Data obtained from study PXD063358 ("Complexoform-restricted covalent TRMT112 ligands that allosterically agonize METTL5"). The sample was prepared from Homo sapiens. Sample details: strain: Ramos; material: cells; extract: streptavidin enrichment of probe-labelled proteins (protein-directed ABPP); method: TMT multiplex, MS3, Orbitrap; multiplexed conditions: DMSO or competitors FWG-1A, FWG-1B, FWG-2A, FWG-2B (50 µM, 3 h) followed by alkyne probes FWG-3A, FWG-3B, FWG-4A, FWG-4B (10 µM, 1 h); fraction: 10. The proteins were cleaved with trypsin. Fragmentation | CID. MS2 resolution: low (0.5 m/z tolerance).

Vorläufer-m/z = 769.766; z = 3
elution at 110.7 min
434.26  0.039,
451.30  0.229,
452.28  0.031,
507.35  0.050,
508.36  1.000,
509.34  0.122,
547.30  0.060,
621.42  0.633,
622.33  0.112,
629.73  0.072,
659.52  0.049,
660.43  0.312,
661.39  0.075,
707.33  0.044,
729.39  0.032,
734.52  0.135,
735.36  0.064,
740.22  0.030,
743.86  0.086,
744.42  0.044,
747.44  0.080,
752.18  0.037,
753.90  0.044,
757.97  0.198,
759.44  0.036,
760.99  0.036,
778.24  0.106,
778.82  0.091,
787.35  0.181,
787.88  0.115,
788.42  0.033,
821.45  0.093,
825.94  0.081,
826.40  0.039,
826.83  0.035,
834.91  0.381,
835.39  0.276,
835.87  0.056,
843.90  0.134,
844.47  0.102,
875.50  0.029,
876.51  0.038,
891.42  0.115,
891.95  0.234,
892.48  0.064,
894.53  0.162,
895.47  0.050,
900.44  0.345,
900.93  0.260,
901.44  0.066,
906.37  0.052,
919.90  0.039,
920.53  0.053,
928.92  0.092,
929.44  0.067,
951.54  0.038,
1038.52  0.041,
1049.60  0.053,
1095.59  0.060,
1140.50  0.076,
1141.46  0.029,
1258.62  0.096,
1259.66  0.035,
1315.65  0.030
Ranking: {"[+304.2071]-EIISFGSGYGGNSLLGK[+304.2071]": "firm"}
PTMs: a TMTpro tag on the N-terminus and a TMTpro tag on K17
Explained intensity: 65%
Backbone bonds with an ion: 14 of 16
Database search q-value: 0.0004
Observed mass: 2306.276 Da
Stretches of unproven order: E1-I2, G11-N12
Interpreted peaks:
y1 451.30
y1 M+1 452.28
y2 508.36
y2 M+1 509.34
b2 547.30
y3 621.42
y3 M+1 622.33
b3 660.43
b3 M+1 661.39
y12++ 707.33
b4-H2O 729.39
y4 734.52
y4 M+1 735.36
b12++ 743.86
b4 747.44
b13++ 787.35
y5 821.45
b14-H2O++ 834.91
b14++ 843.90
b5-H2O 876.51
b15-H2O++ 891.42
b5 894.53
b5 M+1 895.47
b15++ 900.44
b6 951.54
b7 1038.52
y8 1049.60
b8 1095.59
b9 1258.62
b9 M+1 1259.66
b10 1315.65